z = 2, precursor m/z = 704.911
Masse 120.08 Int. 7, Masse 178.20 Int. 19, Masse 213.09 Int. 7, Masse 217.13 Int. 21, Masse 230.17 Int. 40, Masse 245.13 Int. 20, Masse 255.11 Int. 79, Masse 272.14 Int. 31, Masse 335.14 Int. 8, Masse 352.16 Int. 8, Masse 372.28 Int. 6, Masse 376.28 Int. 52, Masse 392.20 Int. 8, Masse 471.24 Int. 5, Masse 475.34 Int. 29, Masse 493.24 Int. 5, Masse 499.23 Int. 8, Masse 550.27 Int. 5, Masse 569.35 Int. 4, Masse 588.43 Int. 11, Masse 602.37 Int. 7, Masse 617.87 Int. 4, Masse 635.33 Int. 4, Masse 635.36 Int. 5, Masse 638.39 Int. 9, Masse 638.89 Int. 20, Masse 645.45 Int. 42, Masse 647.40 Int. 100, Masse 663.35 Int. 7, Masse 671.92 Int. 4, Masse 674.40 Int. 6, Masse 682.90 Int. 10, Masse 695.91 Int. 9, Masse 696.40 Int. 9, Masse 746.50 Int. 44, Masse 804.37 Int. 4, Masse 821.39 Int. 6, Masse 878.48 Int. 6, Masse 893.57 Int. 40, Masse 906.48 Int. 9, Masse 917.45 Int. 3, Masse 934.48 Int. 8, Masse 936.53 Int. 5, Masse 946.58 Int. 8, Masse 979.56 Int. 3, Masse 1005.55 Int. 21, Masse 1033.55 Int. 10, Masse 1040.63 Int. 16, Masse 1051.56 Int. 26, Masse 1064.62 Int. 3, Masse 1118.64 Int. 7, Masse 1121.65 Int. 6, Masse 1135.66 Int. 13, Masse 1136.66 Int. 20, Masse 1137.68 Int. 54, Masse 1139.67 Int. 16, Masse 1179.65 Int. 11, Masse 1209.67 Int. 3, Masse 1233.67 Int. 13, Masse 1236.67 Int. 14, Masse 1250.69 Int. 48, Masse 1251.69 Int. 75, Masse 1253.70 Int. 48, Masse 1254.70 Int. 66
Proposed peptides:
1. DRPFFTGLVK(tmt): 99%
Modified residues: a TMT 6/10/11-plex tag on K10
Monoisotopic mass: 1407.8077 Da
Matched intensity: 61%
Bonds covered: 9 of 9
Measured neutral mass: 1407.807 Da
Order taken from the database: none
Fragment assignments:
  647.40 y9 2+
  255.11 b2-NH3
  1137.68 y8
  376.28 y1
  746.50 y5
  645.45 y4
  893.57 y6
  230.17 tag ion
  272.14 b2
  475.34 y2
  217.13 PF-CO internal
  1005.55 a9
  638.89 y9-NH3 2+
  245.13 PF internal
  1040.63 y7
  588.43 y3
  1033.55 b9
  638.39 y9-H2O 2+
  696.40 precursor-NH3 2+
  695.91 precursor-H2O 2+
  906.48 a8
  352.16 b3-NH3
  934.48 b8
  392.20 PFF internal
  499.23 b4-NH3
  663.35 PFFTGL internal
  120.08 imm. F
  821.39 b7
  550.27 PFFTG internal
  493.24 PFFT internal
  804.37 b7-NH3
  569.35 y8 2+
  917.45 b8-NH3

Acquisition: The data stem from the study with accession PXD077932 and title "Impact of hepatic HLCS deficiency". Sample organism: Mus musculus. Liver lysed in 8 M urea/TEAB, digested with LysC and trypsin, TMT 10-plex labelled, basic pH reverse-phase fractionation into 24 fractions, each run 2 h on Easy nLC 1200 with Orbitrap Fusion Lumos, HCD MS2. The sample: run type: fraction series; material: liver; genotype: Hlcs floxed; time: 24 h fasted; tmt mix: eGFP-injected control and iCre-injected Hlcs liver knockout; fraction: 7. Digested with trypsin. For these measurements the instrument was Orbitrap Fusion Lumos and fragmentation was done by HCD.